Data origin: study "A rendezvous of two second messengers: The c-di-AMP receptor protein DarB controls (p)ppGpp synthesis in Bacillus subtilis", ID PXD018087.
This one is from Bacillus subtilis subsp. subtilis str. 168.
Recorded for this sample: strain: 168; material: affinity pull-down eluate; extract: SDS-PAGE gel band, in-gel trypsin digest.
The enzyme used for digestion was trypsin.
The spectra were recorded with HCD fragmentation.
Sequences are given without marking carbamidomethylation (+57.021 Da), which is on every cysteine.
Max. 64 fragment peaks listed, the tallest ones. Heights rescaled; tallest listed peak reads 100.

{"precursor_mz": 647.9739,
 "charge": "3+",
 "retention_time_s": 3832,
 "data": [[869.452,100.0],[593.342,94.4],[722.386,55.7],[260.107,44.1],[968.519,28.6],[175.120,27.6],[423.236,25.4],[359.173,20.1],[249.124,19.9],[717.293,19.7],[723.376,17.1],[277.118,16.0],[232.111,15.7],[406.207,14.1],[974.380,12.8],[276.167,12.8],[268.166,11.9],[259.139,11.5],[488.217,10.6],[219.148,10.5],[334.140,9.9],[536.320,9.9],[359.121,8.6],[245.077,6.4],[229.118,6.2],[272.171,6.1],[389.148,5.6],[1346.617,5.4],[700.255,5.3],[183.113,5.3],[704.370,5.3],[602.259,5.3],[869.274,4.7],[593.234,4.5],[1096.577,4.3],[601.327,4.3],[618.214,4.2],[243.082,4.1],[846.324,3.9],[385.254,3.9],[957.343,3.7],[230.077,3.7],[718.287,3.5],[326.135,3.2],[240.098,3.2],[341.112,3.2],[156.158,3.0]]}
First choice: VCVENDEQVFEGIFTR - high
Modified residues: only the fixed ones
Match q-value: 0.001
Protein: Cyclic di-AMP receptor B (darB, O31698)
Position in protein: 116-131
Observed mass: 1940.900 Da
Stretches of unproven order: V1-C2
Peaks accounted for:
869.452 → y(7)
593.342 → y(5)
722.386 → y(6)
260.107 → b(2)
968.519 → y(8)
175.120 → y(1)
423.236 → y(3)
359.173 → b(3)
249.124 → int. FT
717.293 → b(6)
277.118 → int. FE
232.111 → a(2)
406.207 → y(3)-17
974.380 → b(8)
276.167 → y(2)
259.139 → y(2)-17
488.217 → b(4)
334.140 → int. FEG
536.320 → y(4)
359.121 → int. END
245.077 → int. DE
229.118 → int. VE
389.148 → int. CVE
700.255 → b(6)-17
704.370 → y(6)-18
602.259 → b(5)
1096.577 → y(9)
846.324 → b(7)
230.077 → int. ND
341.112 → int. END-18